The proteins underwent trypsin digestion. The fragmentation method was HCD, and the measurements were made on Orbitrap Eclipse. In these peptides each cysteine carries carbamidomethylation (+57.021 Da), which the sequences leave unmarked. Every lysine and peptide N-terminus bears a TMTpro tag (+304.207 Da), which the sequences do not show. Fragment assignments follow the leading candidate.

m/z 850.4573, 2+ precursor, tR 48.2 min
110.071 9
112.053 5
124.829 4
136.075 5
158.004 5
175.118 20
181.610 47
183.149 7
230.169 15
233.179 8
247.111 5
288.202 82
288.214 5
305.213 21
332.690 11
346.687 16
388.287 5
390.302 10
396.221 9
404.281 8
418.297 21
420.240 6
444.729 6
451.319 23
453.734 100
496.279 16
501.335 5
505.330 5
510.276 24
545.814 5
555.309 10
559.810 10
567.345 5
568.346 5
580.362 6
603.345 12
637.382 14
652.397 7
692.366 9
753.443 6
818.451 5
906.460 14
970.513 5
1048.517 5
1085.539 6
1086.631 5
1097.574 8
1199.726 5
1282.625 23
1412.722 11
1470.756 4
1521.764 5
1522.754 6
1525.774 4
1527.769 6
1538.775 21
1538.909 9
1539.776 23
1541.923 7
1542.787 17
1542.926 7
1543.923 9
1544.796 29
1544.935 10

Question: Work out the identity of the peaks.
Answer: 175.12 (y1 +R); 288.20 (y2 +L); 603.35 (y5 +LSD); 1048.52 (y9); 1282.63 (y11 +SF); 418.30 (b1 +L); 505.33 (b2 +S); 652.40 (b3 +F); 753.44 (b4 +T); 1097.57 (b7 +SQE); 1412.72 (b10 +LSD); 390.30 (a1); 305.21 (intact tag)

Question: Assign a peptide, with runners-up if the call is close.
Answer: LSFTSQELSDLR 99%